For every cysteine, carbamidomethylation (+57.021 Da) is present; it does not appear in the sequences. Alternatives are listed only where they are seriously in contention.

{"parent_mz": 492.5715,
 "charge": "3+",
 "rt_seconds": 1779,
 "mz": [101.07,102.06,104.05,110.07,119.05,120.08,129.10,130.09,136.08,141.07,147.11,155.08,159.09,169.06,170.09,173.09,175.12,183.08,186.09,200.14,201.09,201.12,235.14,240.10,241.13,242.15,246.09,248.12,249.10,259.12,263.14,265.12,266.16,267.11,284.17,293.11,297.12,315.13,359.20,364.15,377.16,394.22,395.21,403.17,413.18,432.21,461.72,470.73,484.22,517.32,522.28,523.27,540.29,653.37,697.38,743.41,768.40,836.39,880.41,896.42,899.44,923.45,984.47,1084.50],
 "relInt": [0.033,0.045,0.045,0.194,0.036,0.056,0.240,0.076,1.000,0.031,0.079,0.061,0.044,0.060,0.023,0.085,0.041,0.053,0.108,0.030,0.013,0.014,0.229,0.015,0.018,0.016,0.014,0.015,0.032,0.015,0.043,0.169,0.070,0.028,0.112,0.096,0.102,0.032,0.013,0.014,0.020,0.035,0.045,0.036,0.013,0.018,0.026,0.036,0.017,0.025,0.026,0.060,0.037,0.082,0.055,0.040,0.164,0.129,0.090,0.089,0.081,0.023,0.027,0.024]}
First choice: VYEANMDLQQHK (99%)
Molecular formula: C63H98N18O21S; Theoretical neutral mass: 1474.6875 Da; Error: +3.5 ppm
Fragment matches: Imm-Q at 101.07, Imm-E at 102.06, Imm-M at 104.05, Imm-H at 110.07, y1-H2O at 129.10, y1-NH3 at 130.09, Imm-Y at 136.08, y1 at 147.11, internal EA-CO at 173.09, internal EA-H2O at 183.08, internal AN at 186.09, internal EA at 201.09, a2 at 235.14, internal LQ at 242.15, internal NM at 246.09, b2 at 263.14, internal YE-CO at 265.12, y2-H2O at 266.16, y2 at 284.17, internal YE at 293.11, internal EAN-H2O at 297.12, internal EAN at 315.13, internal YEA at 364.15, y3-H2O at 394.22, y3-NH3 at 395.21, y4-H2O at 522.28, y4-NH3 at 523.27, y4 at 540.29, y5 at 653.37, y6 at 768.40, y7 at 899.44

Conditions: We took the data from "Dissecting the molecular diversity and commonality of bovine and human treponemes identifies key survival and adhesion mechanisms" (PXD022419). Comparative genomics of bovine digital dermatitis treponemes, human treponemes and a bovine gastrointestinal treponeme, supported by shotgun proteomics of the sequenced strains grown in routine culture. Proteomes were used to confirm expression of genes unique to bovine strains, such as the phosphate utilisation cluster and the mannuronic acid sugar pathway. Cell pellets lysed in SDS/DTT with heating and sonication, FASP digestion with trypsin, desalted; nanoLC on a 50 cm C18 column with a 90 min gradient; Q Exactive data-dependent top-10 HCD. Sample details: material: cell pellet. Digested with trypsin. The data come from Q Exactive.